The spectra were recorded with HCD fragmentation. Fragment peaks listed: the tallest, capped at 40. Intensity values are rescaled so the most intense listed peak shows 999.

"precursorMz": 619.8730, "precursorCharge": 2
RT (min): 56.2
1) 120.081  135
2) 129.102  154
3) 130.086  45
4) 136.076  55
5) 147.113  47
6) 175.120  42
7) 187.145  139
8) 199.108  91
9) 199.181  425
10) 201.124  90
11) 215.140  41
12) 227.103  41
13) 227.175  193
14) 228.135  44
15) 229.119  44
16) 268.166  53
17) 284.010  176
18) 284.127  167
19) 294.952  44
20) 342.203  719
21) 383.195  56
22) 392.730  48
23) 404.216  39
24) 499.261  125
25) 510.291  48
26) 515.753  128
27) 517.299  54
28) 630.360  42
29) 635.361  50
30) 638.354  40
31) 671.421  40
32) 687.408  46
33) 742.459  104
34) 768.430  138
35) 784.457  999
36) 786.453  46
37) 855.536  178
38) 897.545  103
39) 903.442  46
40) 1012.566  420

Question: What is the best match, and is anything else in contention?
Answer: LLDLPGIIEGAK
Est. probability: 99%
Alternative assignments: n/a

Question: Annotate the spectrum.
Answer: 784.457: y8+, 342.203: b3+, 199.181: a2+, 1012.566: y10+, 227.175: b2+, 129.102: y1-H2O+, 897.545: y9+, 201.124: y2-NH3+, 383.195: internal DLPG, 517.299: y5+, 268.166: internal LPG, 510.291: internal PGIIE, 392.730: y8++, 147.113: y1+, 687.408: y7+, 130.086: y1-NH3+, 229.119: internal LD, 404.216: y4+

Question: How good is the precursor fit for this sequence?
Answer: By calculation the m/z is 619.8714, which means an error of +2.6 ppm.

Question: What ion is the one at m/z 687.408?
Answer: m/z 687.408 = y7+; the last 7 residues (GIIEGAK), charge 1+.